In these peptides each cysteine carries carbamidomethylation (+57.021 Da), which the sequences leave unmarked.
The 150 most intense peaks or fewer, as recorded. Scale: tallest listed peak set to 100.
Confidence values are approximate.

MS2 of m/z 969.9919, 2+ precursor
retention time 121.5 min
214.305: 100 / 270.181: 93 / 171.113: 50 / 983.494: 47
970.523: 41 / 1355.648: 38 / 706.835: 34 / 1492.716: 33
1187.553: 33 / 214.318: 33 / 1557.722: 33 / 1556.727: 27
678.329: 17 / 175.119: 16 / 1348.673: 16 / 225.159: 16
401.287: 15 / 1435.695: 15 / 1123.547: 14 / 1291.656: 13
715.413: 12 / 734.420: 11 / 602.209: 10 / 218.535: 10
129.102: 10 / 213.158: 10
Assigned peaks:
y1 +R 175.119
y3 +LL 401.287
y8 983.494
y10 +GM[Oxidation] 1187.553
y12 +PA 1355.648
y12²⁺ 678.329
y13²⁺ +G 706.835
y15 +GS 1556.727
b2 +VA 171.113
b3 +V 270.181
y13-CH4SO 1348.673
y14-CH4SO 1435.695
y15-CH4SO 1492.716
b9-H2O 734.420
internal VI 213.158
y15+i 1557.722
Top candidate: VAVIGSGPAGM[Oxidation]SCATYLLR
Assignment confidence: 99%
Modified residues: oxidation on M11; Calculated monoisotopic mass: 1937.9703 Da; Precursor error: -0.5 ppm; Protein match: Glutamate synthase [NADPH] small chain (NAMH_1054, B9L9Z5); Protein positions: 157-175; Observed mass: 1937.969 Da

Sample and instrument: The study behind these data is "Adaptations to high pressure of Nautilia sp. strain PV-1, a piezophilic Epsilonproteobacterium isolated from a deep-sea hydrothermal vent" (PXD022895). Species of origin: Nautilia sp. PV-1. Recorded for this sample: strain: PV-1; material: cells; genome: NZ_CP026530. Digestion protease: trypsin. Acquisition was done on Q Exactive HF.